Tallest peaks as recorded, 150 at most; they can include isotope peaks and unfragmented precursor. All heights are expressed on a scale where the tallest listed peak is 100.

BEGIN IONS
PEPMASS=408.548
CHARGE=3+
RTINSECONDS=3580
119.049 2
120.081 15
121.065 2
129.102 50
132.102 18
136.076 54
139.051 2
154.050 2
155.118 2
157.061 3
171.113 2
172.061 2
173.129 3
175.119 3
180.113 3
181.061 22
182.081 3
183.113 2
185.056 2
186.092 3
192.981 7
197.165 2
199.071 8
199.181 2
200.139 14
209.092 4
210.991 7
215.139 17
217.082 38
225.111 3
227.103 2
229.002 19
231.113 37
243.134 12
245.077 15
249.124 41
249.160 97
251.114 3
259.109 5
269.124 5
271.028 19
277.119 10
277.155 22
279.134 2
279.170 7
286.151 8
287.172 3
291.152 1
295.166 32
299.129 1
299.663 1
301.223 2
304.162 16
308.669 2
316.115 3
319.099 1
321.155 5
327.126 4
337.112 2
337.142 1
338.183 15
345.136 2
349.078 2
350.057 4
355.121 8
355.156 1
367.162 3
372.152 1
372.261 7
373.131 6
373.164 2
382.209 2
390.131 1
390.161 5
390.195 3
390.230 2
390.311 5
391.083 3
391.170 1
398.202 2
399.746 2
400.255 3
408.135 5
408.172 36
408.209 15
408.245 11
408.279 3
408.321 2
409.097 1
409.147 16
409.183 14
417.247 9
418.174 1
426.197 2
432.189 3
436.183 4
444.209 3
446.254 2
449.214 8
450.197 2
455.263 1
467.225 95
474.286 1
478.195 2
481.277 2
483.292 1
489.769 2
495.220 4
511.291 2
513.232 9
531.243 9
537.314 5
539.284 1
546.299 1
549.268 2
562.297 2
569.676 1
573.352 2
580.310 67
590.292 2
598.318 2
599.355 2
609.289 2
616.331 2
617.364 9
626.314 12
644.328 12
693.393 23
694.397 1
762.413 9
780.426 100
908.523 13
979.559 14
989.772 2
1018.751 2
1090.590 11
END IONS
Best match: DEAKSLIERY
Confidence: 99%
Other candidates: n/a
Elemental formula: C53H86N14O19
Share of listed intensity explained: 45%
Cleavages seen: 8 of 9
Organism: Homo sapiens
Neutral mass: 1222.622 Da
Assigned peaks: 136.08 imm. Y, 182.08 y1, 200.14 internal AK, 215.14 internal IE-CO, 217.08 a2, 225.11 y3-H2O++, 243.13 internal IE, 245.08 b2, 286.15 internal ER, 287.17 internal AKS, 316.12 b3, 321.16 y2-NH3, 338.18 y2, 400.26 internal AKSL, 426.20 b4-H2O, 444.21 b4, 446.25 y7-NH3++, 449.21 y3-H2O, 450.20 y3-NH3, 467.23 y3, 481.28 y8-H2O++, 513.23 b5-H2O, 531.24 b5, 562.30 y4-H2O, 580.31 y4, 616.33 a6, 626.31 b6-H2O, 644.33 b6, 693.39 y5, 694.40 y5 13C, 762.41 y6-H2O, 780.43 y6, 908.52 y7, 979.56 y8, 1090.59 y9-H2O

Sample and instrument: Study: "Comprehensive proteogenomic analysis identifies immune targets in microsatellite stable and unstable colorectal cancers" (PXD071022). Origin (species): Homo sapiens. Recorded for this sample: material: primary tumor tissue (large intestine); clinical group: colorectal adenocarcinoma; extract: HLA class I peptides (W6/32 immunoprecipitation). Data were acquired on peptides that had not been treated with a protease. The mass spectrometer used for acquisition was Orbitrap Ascend.